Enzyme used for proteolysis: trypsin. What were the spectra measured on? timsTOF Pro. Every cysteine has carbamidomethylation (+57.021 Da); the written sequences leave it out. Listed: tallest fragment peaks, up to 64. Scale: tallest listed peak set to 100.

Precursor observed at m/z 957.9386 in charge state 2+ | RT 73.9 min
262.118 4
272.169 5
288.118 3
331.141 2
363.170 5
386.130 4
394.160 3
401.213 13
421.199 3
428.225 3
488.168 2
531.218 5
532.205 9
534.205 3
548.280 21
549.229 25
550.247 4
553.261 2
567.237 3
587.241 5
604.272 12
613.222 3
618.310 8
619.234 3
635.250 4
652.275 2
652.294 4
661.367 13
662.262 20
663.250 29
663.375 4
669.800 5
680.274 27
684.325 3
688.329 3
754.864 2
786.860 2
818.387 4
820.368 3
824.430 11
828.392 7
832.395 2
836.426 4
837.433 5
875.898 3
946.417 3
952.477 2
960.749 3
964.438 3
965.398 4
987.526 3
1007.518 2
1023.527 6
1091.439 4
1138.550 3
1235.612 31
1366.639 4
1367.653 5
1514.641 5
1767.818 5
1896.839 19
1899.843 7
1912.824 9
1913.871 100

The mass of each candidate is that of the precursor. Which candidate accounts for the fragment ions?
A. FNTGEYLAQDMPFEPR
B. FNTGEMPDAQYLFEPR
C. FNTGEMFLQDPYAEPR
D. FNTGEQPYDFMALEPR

B, namely FNTGEMPDAQYLFEPR. Matched b and y ions: 9 for A, 18 for B, 11 for C and 8 for D.

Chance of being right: 0.99
Peak labels:
ion	m/z
b2	262.12
y2	272.17
TGE internal	288.12
b3	363.17
y3	401.21
b5-H2O	531.22
b5-NH3	532.21
y4	548.28
b5	549.23
YLFE internal	553.26
y10²⁺	618.31
a6	652.28
y5	661.37
b6-H2O	662.26
b6-NH3	663.25
b6	680.27
PDAQYL internal	688.33
y14-H2O²⁺	818.39
y6	824.43
y15-NH3²⁺	875.90
y7	952.48
y8	1023.53
b10	1091.44
y9	1138.55
y10	1235.61
y11	1366.64
y11 13C	1367.65
b13	1514.64
y15	1767.82